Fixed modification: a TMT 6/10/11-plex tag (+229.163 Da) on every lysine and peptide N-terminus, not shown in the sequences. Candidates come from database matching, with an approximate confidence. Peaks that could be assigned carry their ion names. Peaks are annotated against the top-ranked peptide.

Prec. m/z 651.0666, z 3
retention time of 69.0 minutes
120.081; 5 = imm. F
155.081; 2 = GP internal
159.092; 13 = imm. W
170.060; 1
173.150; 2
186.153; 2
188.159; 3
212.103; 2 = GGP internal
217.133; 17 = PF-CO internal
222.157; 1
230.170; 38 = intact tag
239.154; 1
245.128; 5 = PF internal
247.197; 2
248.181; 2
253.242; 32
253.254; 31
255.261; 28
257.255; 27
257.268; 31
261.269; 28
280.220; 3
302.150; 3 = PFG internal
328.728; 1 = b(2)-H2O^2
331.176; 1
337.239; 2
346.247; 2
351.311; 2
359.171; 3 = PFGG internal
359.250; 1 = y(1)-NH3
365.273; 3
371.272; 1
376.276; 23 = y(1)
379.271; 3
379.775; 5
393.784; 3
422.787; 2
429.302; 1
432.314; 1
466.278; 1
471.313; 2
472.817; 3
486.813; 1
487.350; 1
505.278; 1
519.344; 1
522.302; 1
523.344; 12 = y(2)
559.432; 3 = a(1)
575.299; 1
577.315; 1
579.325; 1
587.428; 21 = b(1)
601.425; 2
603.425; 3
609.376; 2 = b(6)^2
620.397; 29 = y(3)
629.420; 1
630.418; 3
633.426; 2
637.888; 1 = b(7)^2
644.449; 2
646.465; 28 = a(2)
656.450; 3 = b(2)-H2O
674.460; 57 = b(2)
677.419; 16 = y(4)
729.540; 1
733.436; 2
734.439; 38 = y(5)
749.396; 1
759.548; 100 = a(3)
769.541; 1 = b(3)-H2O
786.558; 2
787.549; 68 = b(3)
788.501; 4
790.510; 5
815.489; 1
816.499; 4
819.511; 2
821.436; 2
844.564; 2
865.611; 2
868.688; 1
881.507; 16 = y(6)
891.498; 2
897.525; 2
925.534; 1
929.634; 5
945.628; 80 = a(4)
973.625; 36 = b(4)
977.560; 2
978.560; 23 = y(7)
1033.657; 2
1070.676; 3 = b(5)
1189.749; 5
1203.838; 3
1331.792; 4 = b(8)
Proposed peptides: {"KSLWPFGGPFK": "99%"}
Modified residues: only the fixed ones
Chemical formula: C88[13C]12H150N17[15N]3O19
Cleavages seen: 10 of 10
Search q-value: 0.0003
From protein: p54 protein (p54, O49927)
Residues: 278-288

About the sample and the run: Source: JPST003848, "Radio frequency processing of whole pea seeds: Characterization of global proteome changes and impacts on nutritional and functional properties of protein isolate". The sample was taken from Lathyrus oleraceus subsp. oleraceus. Recorded for this sample: material: seed protein isolate. Digestion protease: trypsin. Instrument = Q Exactive.